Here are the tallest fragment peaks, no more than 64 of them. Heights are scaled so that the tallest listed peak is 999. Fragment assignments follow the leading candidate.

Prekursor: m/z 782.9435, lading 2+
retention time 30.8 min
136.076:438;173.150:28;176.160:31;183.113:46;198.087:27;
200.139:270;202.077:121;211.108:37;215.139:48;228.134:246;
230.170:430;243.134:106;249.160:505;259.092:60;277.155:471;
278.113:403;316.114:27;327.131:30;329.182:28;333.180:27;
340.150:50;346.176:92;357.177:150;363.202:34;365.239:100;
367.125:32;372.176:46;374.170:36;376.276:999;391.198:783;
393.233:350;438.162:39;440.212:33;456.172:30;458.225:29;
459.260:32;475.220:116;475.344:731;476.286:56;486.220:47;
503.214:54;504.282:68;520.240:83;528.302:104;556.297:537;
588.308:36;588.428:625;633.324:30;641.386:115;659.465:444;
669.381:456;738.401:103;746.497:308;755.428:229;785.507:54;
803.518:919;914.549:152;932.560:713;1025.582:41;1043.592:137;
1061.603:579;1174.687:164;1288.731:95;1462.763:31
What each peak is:
* 376.276 = y1
* 475.344 = y2
* 588.428 = y3
* 659.465 = y4
* 746.497 = y5
* 803.518 = y6
* 932.560 = y7
* 1061.603 = y8
* 1174.687 = y9
* 1288.731 = y10
* 277.155 = b2
* 391.198 = b3
* 504.282 = b4
* 633.324 = b5
* 785.507 = y6-H2O
* 914.549 = y7-H2O
* 1043.592 = y8-H2O
* 374.170 = b3-NH3
* 249.160 = a2
* 363.202 = a3
* 476.286 = a4
* 200.139 = internal-NL-CO
* 215.139 = internal-LE-CO
* 228.134 = internal-NL
* 243.134 = internal-LE
* 259.092 = internal-EE
* 278.113 = internal-YN
* 316.114 = internal-EEG
* 329.182 = internal-GSAL
* 357.177 = internal-NLE
* 372.176 = internal-LEE
* 486.220 = internal-NLEE
* 520.240 = internal-YNLE
* 136.076 = imm(Y)
* 230.170 = tag ion
Peptide candidates:
  IYNLEEGSALVK[+229.1629] [firm, 99%]
Error: +0.9 ppm | Matched intensity: 78% | Bond coverage: 10 of 11 | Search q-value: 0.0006 | Residues whose order the peaks leave open: I1-Y2

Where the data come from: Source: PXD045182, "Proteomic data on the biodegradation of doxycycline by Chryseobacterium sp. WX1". The sample originates from Chryseobacterium sp. P567. Sample details: strain: WX1; material: cells; time: 24 h; medium: doxycycline degradation medium. Proteins were cut into peptides with trypsin. Mass spectrometer: Orbitrap Exploris 480. Fragmentation method: HCD.